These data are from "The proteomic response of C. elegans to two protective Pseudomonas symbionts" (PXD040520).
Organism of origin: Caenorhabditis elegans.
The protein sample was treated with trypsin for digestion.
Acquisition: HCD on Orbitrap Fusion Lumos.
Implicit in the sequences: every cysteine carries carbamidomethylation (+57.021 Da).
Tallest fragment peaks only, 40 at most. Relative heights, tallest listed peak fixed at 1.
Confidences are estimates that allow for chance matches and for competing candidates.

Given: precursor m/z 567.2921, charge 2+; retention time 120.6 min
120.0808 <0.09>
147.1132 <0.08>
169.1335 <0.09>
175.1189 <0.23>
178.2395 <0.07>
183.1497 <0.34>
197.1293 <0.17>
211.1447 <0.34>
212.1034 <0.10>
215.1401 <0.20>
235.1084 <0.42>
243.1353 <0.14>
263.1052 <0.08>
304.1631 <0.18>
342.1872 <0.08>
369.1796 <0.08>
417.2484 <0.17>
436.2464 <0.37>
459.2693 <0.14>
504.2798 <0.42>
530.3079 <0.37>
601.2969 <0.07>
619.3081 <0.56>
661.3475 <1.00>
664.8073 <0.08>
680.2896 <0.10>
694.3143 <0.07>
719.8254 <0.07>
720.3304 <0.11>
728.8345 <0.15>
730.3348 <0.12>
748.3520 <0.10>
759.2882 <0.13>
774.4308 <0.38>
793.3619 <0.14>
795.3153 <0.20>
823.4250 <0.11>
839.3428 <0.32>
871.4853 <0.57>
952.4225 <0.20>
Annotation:
ion	m/z
y1+ +R	175.1189
y4+ +AVN	459.2693
y5+ +A	530.3079
y6+ +M	661.3475
y7+ +L	774.4308
y8+ +P	871.4853
y8++	436.2464
b2+ +DF	263.1052
a2+	235.1084
int(PL-CO)	183.1497
int(PL)	211.1447
int(PLM)	342.1872
F immonium	120.0808
Call: DFPLMAAVNR, almost certain
Modifications: none
Elemental formula: C50H80N14O14S
Theoretical neutral mass: 1132.5699 Da
Precursor error: -0.2 ppm
Intensity explained: 51%
Protein: Putative aminopeptidase W07G4.4 (lap-2, Q27245)
Protein's organism: Caenorhabditis elegans